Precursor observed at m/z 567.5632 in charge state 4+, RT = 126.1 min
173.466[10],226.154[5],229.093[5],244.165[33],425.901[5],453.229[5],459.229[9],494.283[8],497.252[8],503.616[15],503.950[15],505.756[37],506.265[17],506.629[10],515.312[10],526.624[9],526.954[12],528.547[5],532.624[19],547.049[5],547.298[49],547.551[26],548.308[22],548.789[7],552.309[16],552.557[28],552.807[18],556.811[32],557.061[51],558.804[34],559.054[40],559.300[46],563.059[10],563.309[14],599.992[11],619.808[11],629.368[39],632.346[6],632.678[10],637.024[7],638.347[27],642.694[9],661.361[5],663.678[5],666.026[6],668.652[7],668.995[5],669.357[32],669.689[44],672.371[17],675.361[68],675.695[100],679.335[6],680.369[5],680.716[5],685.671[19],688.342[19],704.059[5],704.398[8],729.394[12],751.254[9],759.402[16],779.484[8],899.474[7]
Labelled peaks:
- y2+, 244.165
- y5+, 672.371
- y6+, 759.402
- y8++, 505.756
- y10++, 619.808
- y11++, 688.342
- y11+++, 459.229
- y15++, 899.474
- y15+++, 599.992
- y16+++, 642.694
- y18+++, 704.059
- b2+, 229.093
- b7+, 779.484
- b9++, 515.312
- b11++, 629.368
- b13+++, 503.616
- b14+++, 532.624
- b16+++, 632.346
- b17+++, 675.361
- y2-H2O+, 226.154
- y11-H2O++, 679.335
- parent-H2O++++, 563.059
- parent-NH3++++, 563.309
- b13+++ isotope, 503.950
- b16+++ isotope, 632.678
- b17+++ isotope, 675.695
- y18+++ isotope, 704.398
Hits:
  (+43.01)-NAIKPVLIHLDNHSLWEPK | likely

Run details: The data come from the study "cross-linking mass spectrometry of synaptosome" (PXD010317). The sample was obtained from Mus musculus. Cross-linking mass spectrometry with the MS-cleavable cross-linker DSSO was used to map protein-protein interactions and complex architecture in synaptosome and microsome fractions from mouse hippocampus and cerebellum. Each preparation was fractionated by strong cation exchange and the later, higher-charged fractions were analysed by LC-MS. Sample conditions: run type: fraction series; strain: C57BL/6; material: hippocampus; extract: synaptosome fraction; treatment: DSSO cross-linking; fraction: SCX fraction 18. Digestion protease: trypsin. Spectra were acquired by CID fragmentation; the instrument was LTQ Orbitrap Elite.